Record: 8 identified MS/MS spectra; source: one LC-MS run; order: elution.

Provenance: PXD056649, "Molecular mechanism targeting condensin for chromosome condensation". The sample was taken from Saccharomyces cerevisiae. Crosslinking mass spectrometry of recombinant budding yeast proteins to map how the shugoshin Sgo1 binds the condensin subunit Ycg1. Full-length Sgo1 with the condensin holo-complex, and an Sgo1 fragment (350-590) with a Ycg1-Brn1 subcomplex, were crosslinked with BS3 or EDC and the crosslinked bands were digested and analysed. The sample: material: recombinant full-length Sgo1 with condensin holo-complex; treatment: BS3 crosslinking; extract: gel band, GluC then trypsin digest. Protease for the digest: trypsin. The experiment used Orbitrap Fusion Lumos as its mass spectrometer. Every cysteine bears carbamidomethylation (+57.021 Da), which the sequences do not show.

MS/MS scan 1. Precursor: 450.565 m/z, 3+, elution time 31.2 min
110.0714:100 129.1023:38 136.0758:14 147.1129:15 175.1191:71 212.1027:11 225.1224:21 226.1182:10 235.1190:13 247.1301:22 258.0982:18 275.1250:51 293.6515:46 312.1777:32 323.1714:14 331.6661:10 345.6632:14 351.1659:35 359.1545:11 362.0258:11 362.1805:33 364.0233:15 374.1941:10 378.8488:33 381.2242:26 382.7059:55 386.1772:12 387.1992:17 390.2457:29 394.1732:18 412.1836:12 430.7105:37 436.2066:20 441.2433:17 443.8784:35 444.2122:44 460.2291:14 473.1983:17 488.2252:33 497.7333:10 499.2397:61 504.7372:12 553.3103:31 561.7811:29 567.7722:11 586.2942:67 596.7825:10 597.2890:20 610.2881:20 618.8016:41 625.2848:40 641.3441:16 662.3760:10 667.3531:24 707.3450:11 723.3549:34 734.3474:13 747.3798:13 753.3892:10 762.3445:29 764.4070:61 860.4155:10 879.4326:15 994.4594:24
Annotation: {"y1+": 175.12, "y3+": 390.25, "y4+": 553.31, "y5+": 667.35, "y6+": 764.41, "y6++": 382.71, "y7+": 879.43, "y8+": 994.46, "y8++": 497.73, "y9++": 561.78, "y10++": 618.80, "y6-NH3+": 747.38, "y6-NH3++": 374.19, "y10-NH3++": 610.29, "internal KDD": 359.15, "internal NKDD": 473.20, "imm. Y": 136.08}
Call: INKDDPNYSKR (near certain)
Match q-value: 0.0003
From protein: PAB1-binding protein 1 (PBP1, P53297)
Order not shown by the fragments: S9-K10

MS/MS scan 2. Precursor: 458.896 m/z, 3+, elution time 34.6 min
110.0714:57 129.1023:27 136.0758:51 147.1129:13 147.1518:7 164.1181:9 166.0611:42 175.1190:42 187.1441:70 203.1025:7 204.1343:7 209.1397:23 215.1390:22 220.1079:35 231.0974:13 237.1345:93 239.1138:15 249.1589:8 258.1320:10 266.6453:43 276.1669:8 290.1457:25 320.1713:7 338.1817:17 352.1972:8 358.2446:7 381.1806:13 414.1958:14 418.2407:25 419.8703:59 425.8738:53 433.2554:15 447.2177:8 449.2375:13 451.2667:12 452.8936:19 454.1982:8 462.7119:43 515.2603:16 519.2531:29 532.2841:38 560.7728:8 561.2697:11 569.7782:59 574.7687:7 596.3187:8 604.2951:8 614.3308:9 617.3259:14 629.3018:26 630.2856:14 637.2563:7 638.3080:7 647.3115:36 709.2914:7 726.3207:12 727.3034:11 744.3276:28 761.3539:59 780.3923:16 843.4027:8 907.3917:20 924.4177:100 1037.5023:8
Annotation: {"y1+": 175.12, "y2+": 290.15, "y3+": 418.24, "y4+": 532.28, "y4++": 266.65, "y5+": 647.31, "y6+": 761.35, "y6++": 381.18, "y7+": 924.42, "y7++": 462.71, "y8+": 1037.50, "y8++": 519.25, "y9++": 569.78, "y10++": 638.31, "y10+++": 425.87, "b2+": 237.13, "b3+": 338.18, "b4+": 451.27, "b5+": 614.33, "b7+": 843.40, "y4-NH3+": 515.26, "y4-NH3++": 258.13, "y5-H2O+": 629.30, "y5-NH3+": 630.29, "y6-NH3+": 744.33, "y7-NH3+": 907.39, "y7-NH3++": 454.20, "y9-H2O++": 560.77, "y9-NH3++": 561.27, "b3-H2O+": 320.17, "b4-H2O+": 433.26, "b5-H2O+": 596.32, "a2+": 209.14, "prec-H2O+++": 452.89, "internal TL-CO": 187.14, "internal TL": 215.14, "internal HT": 239.11, "internal HTL": 352.20, "imm. H": 110.07, "imm. Y": 136.08}
Call: VHTLYNDNKDR (near certain)
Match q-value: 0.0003
From protein: Bud site selection protein 5 (BUD5, P25300)
Order not shown by the fragments: none

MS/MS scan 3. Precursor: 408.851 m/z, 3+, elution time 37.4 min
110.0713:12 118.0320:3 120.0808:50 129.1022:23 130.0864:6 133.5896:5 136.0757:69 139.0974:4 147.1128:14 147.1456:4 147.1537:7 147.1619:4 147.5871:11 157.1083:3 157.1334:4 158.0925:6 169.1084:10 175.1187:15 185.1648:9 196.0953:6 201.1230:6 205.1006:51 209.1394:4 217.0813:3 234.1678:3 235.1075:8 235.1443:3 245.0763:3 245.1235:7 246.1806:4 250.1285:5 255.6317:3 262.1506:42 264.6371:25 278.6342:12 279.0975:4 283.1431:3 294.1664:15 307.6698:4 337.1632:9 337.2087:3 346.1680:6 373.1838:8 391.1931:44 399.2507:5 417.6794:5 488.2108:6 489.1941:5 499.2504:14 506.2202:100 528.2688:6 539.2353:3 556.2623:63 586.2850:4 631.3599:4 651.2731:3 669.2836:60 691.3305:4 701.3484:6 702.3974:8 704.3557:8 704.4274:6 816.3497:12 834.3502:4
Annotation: {"y1+": 175.12, "y2+": 262.15, "y3+": 391.19, "y4+": 506.22, "y5+": 669.28, "y6+": 816.35, "b2+": 294.17, "b2++": 147.59, "b3++": 205.10, "b4+": 556.26, "b4++": 278.63, "b6+": 834.35, "b6++": 417.68, "y1-H2O+": 157.11, "y1-NH3+": 158.09, "y2-NH3+": 245.12, "y3-H2O+": 373.18, "y4-H2O+": 488.21, "y4-NH3+": 489.19, "y5-H2O+": 651.27, "b3-H2O++": 196.10, "b4-NH3+": 539.24, "a4+": 528.27, "internal ES": 217.08, "internal DE": 245.08, "internal YD": 279.10, "imm. H": 110.07, "imm. F": 120.08, "imm. Y": 136.08}
Call: RHDFYDESR (near certain)
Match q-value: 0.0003
From protein: Protein IBD2 (IBD2, P53892)
Order not shown by the fragments: R1-H2

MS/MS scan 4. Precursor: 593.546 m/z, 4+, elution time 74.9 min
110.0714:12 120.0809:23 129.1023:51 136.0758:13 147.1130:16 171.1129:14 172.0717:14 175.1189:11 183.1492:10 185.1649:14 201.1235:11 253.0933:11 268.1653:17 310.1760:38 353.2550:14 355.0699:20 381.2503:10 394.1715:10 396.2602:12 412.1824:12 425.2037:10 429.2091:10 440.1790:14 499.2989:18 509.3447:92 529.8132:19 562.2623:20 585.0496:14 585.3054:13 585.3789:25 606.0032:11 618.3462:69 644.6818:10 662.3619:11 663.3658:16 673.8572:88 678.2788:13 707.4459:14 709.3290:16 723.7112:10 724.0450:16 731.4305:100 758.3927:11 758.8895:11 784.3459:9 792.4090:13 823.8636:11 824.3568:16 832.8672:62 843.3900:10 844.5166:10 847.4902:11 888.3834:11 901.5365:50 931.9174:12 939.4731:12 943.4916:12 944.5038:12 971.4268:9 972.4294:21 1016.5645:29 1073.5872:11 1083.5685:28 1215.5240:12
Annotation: {"y1+": 147.11, "y2+": 310.18, "y3+": 425.20, "y4+": 562.26, "y5+": 709.33, "y9+": 1215.52, "y12++": 784.35, "y13++": 832.87, "y15++": 931.92, "b4+": 396.26, "b5+": 509.34, "b7+": 707.45, "b14++": 758.39, "y1-H2O+": 129.10, "y13-H2O++": 823.86, "y13-NH3++": 824.36, "internal PLG": 268.17, "internal PLGI": 381.25, "imm. H": 110.07, "imm. F": 120.08, "imm. Y": 136.08, "b14++ isotope": 758.89}
Call: KPLGIPTPNTHMNNFFHDYK (near certain)
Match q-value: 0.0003
From protein: Serine/threonine-protein kinase KSP1 (KSP1, P38691)
Order not shown by the fragments: K1-G4, P6-T7, N9-H11, M12-N14

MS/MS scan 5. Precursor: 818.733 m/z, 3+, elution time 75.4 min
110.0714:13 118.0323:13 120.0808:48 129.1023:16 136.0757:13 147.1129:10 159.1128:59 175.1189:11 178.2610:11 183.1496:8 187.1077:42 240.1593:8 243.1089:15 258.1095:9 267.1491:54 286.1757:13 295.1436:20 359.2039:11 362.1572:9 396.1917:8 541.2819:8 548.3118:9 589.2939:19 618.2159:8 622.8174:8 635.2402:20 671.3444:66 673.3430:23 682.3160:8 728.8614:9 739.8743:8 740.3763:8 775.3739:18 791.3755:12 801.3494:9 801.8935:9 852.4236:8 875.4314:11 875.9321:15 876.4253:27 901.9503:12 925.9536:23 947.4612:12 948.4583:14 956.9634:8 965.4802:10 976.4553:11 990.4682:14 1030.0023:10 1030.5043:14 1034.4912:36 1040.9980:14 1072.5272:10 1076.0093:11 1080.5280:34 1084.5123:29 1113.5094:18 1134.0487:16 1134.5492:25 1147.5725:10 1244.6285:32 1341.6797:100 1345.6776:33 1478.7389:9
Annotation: {"y1+": 175.12, "y3+": 359.20, "y5+": 589.29, "y6+": 775.37, "y7+": 876.43, "y8+": 947.46, "y9+": 1034.49, "y10+": 1147.57, "y11+": 1244.63, "y11++": 622.82, "y12+": 1341.68, "y12++": 671.34, "y13+": 1478.74, "y13++": 739.87, "y17++": 965.48, "y18++": 1030.00, "y19++": 1080.53, "b2+": 295.14, "b3+": 396.19, "b8+": 976.46, "b9+": 1113.51, "y17-NH3++": 956.96, "a2+": 267.15, "a8+": 948.46, "internal VS-CO": 159.11, "internal VS": 187.11, "internal EQ": 258.11, "internal SHH": 362.16, "imm. H": 110.07, "imm. F": 120.08, "y13++ isotope": 740.38, "y18++ isotope": 1030.50}
Call: FFTEQVSHHPPISATWTESPR (near certain)
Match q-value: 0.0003
From protein: Oxysterol-binding protein homolog 2 (OSH2, Q12451)
Order not shown by the fragments: Q5-H8, T17-E18, S19-P20

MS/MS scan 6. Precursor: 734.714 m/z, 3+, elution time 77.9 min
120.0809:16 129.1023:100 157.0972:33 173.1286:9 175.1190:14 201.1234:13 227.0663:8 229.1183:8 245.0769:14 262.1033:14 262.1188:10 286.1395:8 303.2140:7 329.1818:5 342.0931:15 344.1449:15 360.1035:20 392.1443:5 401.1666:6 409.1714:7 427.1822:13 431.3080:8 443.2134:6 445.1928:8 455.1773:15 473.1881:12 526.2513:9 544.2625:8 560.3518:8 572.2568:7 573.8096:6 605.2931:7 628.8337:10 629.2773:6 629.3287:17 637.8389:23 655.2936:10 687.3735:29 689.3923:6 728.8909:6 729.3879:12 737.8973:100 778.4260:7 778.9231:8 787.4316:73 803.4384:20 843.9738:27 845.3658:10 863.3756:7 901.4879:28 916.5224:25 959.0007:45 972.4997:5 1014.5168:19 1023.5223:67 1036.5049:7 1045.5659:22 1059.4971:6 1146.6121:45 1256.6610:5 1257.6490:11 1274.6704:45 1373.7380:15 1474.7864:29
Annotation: {"y1+": 175.12, "y2+": 303.21, "y3+": 431.31, "y4+": 560.35, "y5+": 689.39, "y6+": 803.44, "y7+": 916.52, "y8+": 1045.57, "y9+": 1146.61, "y9++": 573.81, "y10+": 1274.67, "y10++": 637.84, "y11+": 1373.74, "y11++": 687.37, "y12+": 1474.79, "y12++": 737.90, "y13++": 787.43, "y14++": 843.97, "y15++": 901.49, "y16++": 959.00, "y17++": 1023.52, "b2+": 157.10, "b3+": 286.14, "b4+": 401.17, "b6+": 629.28, "b18++": 1014.52, "y10-H2O+": 1256.66, "y10-NH3+": 1257.65, "y10-H2O++": 628.83, "y10-NH3++": 629.33, "y12-H2O++": 728.89, "y12-NH3++": 729.39, "y13-H2O++": 778.43, "y13-NH3++": 778.92, "a2+": 129.10, "internal VT-CO": 173.13, "internal VT": 201.12, "internal ED-H2O": 227.07, "internal VE": 229.12, "internal ED": 245.08, "internal TVQ": 329.18, "internal EDD-H2O": 342.09, "internal VED": 344.14, "internal EDD": 360.10, "internal DDLV": 443.21, "internal EDDL": 473.19}
Call: GVEDDLVTVQTELNEEKKR (near certain)
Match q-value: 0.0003
From protein: Structural maintenance of chromosomes protein 2 (SMC2, P38989)
Order not shown by the fragments: G1-V2

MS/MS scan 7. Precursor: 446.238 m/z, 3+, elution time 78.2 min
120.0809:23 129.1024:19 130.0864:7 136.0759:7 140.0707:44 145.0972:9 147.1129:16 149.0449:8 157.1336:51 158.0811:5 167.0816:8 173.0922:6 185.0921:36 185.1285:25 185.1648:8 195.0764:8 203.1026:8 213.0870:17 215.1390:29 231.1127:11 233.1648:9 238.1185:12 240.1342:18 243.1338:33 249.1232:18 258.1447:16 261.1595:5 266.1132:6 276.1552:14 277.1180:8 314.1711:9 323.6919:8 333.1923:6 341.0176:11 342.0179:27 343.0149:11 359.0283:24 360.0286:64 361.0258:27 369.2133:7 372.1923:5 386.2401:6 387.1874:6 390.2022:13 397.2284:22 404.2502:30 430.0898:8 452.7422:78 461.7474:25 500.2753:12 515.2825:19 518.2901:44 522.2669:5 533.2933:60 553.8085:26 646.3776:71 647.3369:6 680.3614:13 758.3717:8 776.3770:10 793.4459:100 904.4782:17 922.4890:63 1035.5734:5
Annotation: {"y1+": 147.11, "y2+": 276.16, "y3+": 404.25, "y4+": 533.29, "y5+": 646.38, "y5++": 323.69, "y6+": 793.45, "y6++": 397.23, "y7+": 922.49, "y7++": 461.75, "y8+": 1035.57, "y8++": 518.29, "y9++": 553.81, "y1-H2O+": 129.10, "y1-NH3+": 130.09, "y2-H2O+": 258.14, "y3-H2O+": 386.24, "y4-H2O+": 515.28, "y7-H2O+": 904.48, "y7-H2O++": 452.74, "b2-H2O+": 213.09, "a2+": 203.10, "internal TA-CO": 145.10, "internal AL-CO": 157.13, "internal TA": 173.09, "internal AL": 185.13, "internal LE-CO": 215.14, "internal FL-CO": 233.16, "internal LE": 243.13, "internal EF-CO": 249.12, "internal FL": 261.16, "internal EF": 277.12, "internal ALE": 314.17, "internal LEF-H2O": 372.19, "internal EKE": 387.19, "internal LEF": 390.20, "internal LEKE": 500.28, "imm. F": 120.08}
Call: ETALEFLEKEK (near certain)
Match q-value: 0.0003
From protein: Structural maintenance of chromosomes protein 4 (SMC4, Q12267)
Order not shown by the fragments: E1-T2

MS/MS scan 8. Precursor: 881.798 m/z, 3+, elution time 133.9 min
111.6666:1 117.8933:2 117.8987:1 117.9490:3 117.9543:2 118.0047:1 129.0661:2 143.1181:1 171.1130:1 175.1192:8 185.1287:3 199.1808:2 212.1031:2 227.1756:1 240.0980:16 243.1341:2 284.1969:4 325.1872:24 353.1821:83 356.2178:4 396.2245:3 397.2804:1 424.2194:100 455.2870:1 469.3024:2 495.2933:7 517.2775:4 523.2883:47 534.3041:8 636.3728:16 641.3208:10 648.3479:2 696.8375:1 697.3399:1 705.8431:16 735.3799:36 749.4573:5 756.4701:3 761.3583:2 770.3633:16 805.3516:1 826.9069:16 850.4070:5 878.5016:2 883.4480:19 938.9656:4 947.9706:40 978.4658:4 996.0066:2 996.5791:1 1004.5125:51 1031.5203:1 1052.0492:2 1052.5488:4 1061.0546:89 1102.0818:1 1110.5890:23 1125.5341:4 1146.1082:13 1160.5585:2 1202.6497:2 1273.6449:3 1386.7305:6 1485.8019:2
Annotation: {"y1+": 175.12, "y4+": 534.30, "y5+": 648.35, "y6+": 735.38, "y7+": 850.41, "y8+": 978.47, "y9+": 1125.53, "y10++": 641.32, "y11++": 705.84, "y12++": 770.36, "y13++": 826.91, "y14++": 883.45, "y15++": 947.97, "y16++": 1004.51, "y17++": 1061.05, "y18++": 1110.59, "y19++": 1146.11, "y20++": 1202.65, "b2+": 240.10, "b3+": 353.18, "b4+": 424.22, "b5+": 523.29, "b6+": 636.37, "b7+": 749.46, "b8+": 878.50, "y4-NH3+": 517.28, "y11-H2O++": 696.84, "y12-H2O++": 761.36, "y15-H2O++": 938.97, "y16-NH3++": 996.01, "y17-H2O++": 1052.05, "y17-NH3++": 1052.55, "y18-NH3++": 1102.08, "a2+": 212.10, "a3+": 325.19, "a4+": 396.22, "a5+": 495.29, "internal AV-CO": 143.12, "internal AV": 171.11, "internal IA": 185.13, "internal LI-CO": 199.18, "internal LI": 227.18, "internal IE": 243.13, "internal IAV": 284.20, "internal LIE": 356.22, "internal IAVL": 397.28, "internal VLIE": 455.29, "internal LIEL": 469.30, "y11-H2O++ isotope": 697.34}
Call: [-17.0265]-QQIAVLIELLEERFQDSNPYVR (near certain)
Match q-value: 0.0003
From protein: Condensin complex subunit 1 (YCS4, Q06156)
Order not shown by the fragments: Q1-Q2, P19-V21